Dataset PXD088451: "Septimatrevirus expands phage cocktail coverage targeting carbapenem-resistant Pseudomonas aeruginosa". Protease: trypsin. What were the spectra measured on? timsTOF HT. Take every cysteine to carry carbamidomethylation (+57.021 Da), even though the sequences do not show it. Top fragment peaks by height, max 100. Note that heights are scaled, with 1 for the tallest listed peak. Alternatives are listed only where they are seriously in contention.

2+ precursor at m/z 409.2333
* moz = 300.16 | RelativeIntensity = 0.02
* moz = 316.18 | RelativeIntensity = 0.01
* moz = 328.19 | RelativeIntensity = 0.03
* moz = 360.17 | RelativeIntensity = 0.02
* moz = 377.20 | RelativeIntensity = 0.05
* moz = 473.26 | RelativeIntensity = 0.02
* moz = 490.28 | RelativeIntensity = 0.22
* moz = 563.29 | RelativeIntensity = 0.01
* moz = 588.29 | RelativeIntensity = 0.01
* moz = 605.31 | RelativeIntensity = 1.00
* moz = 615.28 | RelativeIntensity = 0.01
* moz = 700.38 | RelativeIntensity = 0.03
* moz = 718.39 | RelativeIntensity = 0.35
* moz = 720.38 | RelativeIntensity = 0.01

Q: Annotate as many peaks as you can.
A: 605.31 y5; 718.39 y6; 490.28 y4; 377.20 y3; 700.38 y6-H2O; 328.19 b3; 473.26 y4-NH3; 360.17 y3-NH3; 300.16 internal DLA

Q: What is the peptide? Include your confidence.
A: {"VLDLAMR": "99%"}

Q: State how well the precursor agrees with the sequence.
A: Since the calculated m/z is 409.2337, the error works out to -0.9 ppm.

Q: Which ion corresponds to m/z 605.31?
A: It is y5 at m/z 605.31: the last 5 residues (DLAMR), charge 1+.